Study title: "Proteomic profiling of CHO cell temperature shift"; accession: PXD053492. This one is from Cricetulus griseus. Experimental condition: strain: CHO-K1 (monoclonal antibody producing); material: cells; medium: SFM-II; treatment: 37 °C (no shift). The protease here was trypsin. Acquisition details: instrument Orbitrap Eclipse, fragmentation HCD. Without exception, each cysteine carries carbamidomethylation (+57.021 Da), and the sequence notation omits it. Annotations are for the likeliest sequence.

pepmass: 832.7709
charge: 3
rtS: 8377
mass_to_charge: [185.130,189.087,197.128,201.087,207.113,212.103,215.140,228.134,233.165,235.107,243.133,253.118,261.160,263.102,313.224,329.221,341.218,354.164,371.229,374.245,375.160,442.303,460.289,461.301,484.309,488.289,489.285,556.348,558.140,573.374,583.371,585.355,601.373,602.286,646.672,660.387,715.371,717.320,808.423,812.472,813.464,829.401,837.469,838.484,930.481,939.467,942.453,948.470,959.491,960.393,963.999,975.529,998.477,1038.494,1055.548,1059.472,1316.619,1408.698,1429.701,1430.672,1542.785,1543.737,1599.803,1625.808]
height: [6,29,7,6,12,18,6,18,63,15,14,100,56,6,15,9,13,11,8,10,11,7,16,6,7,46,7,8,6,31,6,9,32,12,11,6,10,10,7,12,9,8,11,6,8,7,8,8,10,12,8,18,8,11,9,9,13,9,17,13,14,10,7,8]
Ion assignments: 253.118 = y2 +SF | 354.164 = y3 +T | 837.469 = y7 | 1408.698 = y12 | 948.470 = y16^2 | 261.160 = b2 +LF | 374.245 = b3 +I | 488.289 = b5 +GG | 601.373 = b6 +L | 812.472 = b8 +PN | 975.529 = b9 +Y | 235.107 = y2-18 | 939.467 = y16-18^2 | 583.371 = b6-18 | 1543.737 = b14-17 | 233.165 = a2 | 460.289 = a5 | 573.374 = a6 | 189.087 = internal TS | 197.128 = internal LT-18 | 212.103 = internal PN | 215.140 = internal LT | 228.134 = internal LN | 243.133 = internal EL | 341.218 = internal IGGL | 371.229 = internal KEL | 484.309 = internal KELL | 717.320 = internal PNYLND
Putative IDs: {"LFIGGLPNYLNDDQVKELLTSF": "high"}
Chemical formula: C116H178N26O35 | Precursor mass error: -1.6 ppm | Backbone bonds with an ion: 10 of 21 | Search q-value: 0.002 | Neutral mass: 2495.291 Da | Cleavage: one end was not made by the enzyme